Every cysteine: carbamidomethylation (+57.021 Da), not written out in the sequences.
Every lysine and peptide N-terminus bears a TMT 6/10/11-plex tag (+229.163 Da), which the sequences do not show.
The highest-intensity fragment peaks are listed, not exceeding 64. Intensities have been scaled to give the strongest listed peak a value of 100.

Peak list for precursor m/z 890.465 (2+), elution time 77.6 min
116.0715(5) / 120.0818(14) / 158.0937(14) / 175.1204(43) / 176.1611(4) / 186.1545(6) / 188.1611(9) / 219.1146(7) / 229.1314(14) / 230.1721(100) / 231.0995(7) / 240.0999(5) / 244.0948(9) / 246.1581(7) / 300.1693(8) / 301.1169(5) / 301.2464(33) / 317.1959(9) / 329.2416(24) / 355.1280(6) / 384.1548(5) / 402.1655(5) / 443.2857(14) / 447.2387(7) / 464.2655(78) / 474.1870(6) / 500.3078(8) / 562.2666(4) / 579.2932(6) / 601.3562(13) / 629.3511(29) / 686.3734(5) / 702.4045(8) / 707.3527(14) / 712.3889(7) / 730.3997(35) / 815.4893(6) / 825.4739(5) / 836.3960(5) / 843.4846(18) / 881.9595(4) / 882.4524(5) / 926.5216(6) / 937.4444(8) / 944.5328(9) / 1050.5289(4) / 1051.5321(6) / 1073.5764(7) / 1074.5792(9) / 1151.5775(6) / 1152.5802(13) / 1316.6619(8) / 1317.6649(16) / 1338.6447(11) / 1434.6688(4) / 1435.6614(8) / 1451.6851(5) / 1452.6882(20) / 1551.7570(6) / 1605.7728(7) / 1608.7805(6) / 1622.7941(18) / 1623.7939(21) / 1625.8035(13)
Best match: VNGETITEQDFAAR
Certainty: 99%
Formula: C73[13C]4H123N20[15N]O27 | Bonds covered: 13 of 13 | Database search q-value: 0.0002 | Protein match: peptidylprolyl isomerase (Dhaf_0132, B8FZB8) | Residues: 33-46 | Protein's organism: Desulfitobacterium hafniense | Measured neutral mass: 1778.915 Da | Order not shown by the fragments: none
Explained peaks: 120.0818 imm. F, 158.0937 y1-NH3, 175.1204 y1, 219.1146 internal FA, 229.1314 y2-NH3, 230.1721 tag ion, 231.0995 internal ET, 244.0948 internal QD, 246.1581 y2, 300.1693 y3-NH3, 301.1169 internal NGE, 301.2464 a1, 317.1959 y3, 329.2416 b1, 402.1655 internal NGET, 443.2857 b2, 447.2387 y4-NH3, 464.2655 y4, 474.1870 internal TEQD, 500.3078 b3, 562.2666 y5-NH3, 579.2932 y5, 601.3562 a4, 629.3511 b4, 702.4045 a5, 707.3527 y6, 712.3889 b5-H2O, 730.3997 b5, 815.4893 a6, 825.4739 b6-H2O, 836.3960 y7, 843.4846 b6, 881.9595 prec-NH3²⁺, 926.5216 b7-H2O, 937.4444 y8, 944.5328 b7, 1050.5289 y9, 1073.5764 b8, 1074.5792 b8 isotope, 1151.5775 y10, 1316.6619 b10, 1434.6688 y13-NH3, 1451.6851 y13

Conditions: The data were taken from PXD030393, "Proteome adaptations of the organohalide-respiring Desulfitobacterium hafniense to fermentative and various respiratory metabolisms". Source species: Desulfitobacterium hafniense DCB-2. Cell pellets sonicated, SDS-solubilised, FASP digestion with Lys-C/trypsin, TMT10plex labelling, pooled, OFF-Gel fractionation into 12 fractions; nano RP C18 LC on Orbitrap Fusion Lumos, top-speed DDA with HCD. Recorded for this sample: strain: DCB-2; material: cells; extract: OFF-Gel peptide fraction; fraction: 01. The digest was prepared with trypsin. These are HCD spectra acquired on Orbitrap Fusion Lumos.